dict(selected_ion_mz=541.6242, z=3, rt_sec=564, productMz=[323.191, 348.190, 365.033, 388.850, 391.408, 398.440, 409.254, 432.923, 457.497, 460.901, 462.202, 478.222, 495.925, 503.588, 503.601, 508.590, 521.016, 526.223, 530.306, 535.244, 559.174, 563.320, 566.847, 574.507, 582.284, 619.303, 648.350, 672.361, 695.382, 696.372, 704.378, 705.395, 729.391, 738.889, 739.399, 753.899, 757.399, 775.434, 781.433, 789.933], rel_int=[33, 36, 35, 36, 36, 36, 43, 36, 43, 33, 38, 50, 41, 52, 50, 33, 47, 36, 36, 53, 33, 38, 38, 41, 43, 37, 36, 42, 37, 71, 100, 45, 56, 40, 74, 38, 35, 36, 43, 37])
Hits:
  SQLKSQGAQLKSYGQ | 90%
PTMs: none
Elemental formula: C69H115N21O24
Calculated monoisotopic mass: 1621.8424 Da
Mass error: +5.2 ppm
Cleavages seen: 6 of 14
Precursor neutral mass: 1621.851 Da
Peak annotations:
y6²⁺	348.190
y5	582.284
b6	672.361
y13-H2O²⁺	695.382
y13²⁺	704.378
b7	729.391
b14²⁺	738.889

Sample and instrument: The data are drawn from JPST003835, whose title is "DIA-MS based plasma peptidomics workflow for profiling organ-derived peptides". The sample was obtained from Mus musculus. The sample: material: muscle; extract: endogenous peptide extract. Digestion enzyme: none used. Spectra from timsTOF HT.